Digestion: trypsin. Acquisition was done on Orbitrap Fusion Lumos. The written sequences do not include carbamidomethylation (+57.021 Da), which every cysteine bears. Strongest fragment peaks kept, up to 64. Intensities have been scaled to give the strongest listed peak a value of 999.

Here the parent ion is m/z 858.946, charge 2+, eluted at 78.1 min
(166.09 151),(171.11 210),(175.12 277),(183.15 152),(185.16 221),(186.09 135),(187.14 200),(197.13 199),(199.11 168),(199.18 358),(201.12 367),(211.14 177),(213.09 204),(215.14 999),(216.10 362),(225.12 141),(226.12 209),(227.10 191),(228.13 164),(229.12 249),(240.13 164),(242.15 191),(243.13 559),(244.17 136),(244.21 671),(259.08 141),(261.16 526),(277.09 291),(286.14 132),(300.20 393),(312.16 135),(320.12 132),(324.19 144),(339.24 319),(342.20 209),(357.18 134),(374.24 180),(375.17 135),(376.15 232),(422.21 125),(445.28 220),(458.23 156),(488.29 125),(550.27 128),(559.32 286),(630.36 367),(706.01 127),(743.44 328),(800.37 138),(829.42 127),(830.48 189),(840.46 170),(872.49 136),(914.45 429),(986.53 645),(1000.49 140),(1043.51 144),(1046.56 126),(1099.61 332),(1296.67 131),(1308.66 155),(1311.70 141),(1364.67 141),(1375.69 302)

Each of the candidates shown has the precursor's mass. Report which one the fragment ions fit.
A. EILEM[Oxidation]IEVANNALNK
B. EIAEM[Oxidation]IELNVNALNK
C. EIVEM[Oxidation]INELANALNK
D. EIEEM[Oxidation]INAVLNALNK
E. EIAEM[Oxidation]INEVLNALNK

Result: C, EIVEM[Oxidation]INELANALNK. How many b and y ions does each candidate match? 5 for A, 5 for B, 12 for C, 5 for D and 5 for E.

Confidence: 0.99
Peaks accounted for: 215.14 -> a2, 986.53 -> y9, 243.13 -> b2, 261.16 -> y2, 630.36 -> y6, 1099.61 -> y10, 743.44 -> y7, 1375.69 -> y12, 559.32 -> y5, 376.15 -> internal VEM[Oxidation], 445.28 -> y4, 342.20 -> b3, 374.24 -> y3, 324.19 -> b3-H2O, 225.12 -> b2-H2O, 872.49 -> y8, 375.17 -> internal M[Oxidation]IN, 357.18 -> internal INE